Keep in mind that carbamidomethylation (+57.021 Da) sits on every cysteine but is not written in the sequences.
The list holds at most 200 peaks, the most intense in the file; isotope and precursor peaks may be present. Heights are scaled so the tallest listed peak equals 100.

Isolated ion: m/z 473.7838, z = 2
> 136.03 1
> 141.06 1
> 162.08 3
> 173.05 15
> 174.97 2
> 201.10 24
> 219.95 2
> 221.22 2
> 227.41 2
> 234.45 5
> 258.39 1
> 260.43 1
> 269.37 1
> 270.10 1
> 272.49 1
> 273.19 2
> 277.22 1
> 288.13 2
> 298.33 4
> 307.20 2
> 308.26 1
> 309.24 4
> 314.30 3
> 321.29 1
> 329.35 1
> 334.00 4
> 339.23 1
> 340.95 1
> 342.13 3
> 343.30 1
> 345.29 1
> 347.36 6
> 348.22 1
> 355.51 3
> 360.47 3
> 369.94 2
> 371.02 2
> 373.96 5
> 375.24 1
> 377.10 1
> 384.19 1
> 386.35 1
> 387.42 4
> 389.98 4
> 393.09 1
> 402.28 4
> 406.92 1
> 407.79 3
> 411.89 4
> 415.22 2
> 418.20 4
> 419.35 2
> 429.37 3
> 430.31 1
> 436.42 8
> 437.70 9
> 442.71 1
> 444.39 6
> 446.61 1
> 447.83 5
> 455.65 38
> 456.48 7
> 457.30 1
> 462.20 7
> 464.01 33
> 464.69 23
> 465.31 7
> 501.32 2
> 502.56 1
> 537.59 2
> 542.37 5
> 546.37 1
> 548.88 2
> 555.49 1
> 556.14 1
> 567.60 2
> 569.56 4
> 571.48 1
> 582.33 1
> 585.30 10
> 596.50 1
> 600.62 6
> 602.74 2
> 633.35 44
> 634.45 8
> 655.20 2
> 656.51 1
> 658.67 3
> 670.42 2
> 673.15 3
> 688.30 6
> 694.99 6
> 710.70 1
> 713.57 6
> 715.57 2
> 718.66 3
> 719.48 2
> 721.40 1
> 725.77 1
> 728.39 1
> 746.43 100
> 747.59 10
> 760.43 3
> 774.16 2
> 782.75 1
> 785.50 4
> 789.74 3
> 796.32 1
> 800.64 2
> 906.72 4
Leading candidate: TVISQAISK
Confidence: confident, 99%
Molecular formula: C41H75N11O14
Calculated mass: 945.5495 Da
Precursor error: +3.7 ppm
Intensity explained: 45%
Bonds covered: 4 of 8
Organism: Serendipita vermifera
Precursor neutral mass: 945.553 Da
Matched peaks: 173.05: a2; 201.10: b2; 234.45: y2; 314.30: b3; 347.36: y3; 464.69: precursor-H2O 2+; 600.62: b6; 633.35: y6; 634.45: y6 13C; 713.57: b7; 746.43: y7; 747.59: y7 13C

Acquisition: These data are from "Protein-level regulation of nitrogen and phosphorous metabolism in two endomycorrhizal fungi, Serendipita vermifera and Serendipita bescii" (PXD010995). Origin (species): Serendipita vermifera MAFF 305830. Sample conditions: method: 2D LC-MS/MS, LTQ Orbitrap. enzyme=trypsin. Fragment masses are of low resolution, good to about 0.5 m/z.